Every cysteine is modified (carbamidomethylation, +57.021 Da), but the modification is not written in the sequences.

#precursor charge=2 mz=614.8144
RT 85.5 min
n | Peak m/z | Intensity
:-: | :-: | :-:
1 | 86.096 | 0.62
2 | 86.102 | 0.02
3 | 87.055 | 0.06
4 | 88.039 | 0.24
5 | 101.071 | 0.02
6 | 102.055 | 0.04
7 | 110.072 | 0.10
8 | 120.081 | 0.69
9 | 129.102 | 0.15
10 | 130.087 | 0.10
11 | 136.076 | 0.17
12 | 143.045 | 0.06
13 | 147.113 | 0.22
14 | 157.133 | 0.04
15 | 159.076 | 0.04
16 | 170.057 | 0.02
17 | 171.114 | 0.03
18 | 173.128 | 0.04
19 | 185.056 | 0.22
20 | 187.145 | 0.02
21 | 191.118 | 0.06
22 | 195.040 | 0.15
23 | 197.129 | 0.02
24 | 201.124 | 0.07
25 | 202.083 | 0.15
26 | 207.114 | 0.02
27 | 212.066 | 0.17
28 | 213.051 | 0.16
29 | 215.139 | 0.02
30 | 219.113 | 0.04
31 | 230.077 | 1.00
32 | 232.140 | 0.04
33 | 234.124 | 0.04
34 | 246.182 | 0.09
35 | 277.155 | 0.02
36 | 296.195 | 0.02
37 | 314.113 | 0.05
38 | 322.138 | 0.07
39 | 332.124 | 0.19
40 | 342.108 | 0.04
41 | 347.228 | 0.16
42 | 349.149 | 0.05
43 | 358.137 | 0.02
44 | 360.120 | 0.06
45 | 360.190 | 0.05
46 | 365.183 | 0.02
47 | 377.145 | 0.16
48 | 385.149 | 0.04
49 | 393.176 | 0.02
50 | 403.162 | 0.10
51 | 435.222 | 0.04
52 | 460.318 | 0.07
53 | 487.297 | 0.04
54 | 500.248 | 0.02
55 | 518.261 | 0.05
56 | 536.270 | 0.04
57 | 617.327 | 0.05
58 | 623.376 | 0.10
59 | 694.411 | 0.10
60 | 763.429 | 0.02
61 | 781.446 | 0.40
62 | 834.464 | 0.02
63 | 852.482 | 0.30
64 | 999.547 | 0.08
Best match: DNFASAYLTVK, probability 99%
Modifications: none; Molecular formula: C56H85N13O18; Calculated monoisotopic mass: 1227.6136 Da; Matched intensity: 79%; Cleavages seen: 9 of 10; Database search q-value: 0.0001; Measured neutral mass: 1227.614 Da; Residues whose order the peaks leave open: D1-N2
Peak identities:
147.113 y(1)
246.182 y(2)
347.228 y(3)
460.318 y(4)
623.376 y(5)
694.411 y(6)
781.446 y(7)
852.482 y(8)
999.547 y(9)
230.077 b(2)
377.145 b(3)
129.102 y(1)-H2O
130.087 y(1)-NH3
763.429 y(7)-H2O
834.464 y(8)-H2O
212.066 b(2)-H2O
213.051 b(2)-NH3
360.120 b(3)-NH3
88.039 a(1)
202.083 a(2)
349.149 a(3)
159.076 internal-AS
173.128 internal-TV-CO
187.145 internal-LT-CO
191.118 internal-FA-CO
197.129 internal-LT-H2O
201.124 internal-TV
215.139 internal-LT
219.113 internal-FA
277.155 internal-YL
322.138 internal-SAY
393.176 internal-ASAY
435.222 internal-SAYL
86.096 immonium L/I
87.055 immonium N
120.081 immonium F
136.076 immonium Y

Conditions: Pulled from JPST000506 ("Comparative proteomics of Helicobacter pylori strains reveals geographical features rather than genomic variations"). The sample: organism: Helicobacter pylori. The enzyme used for digestion was trypsin.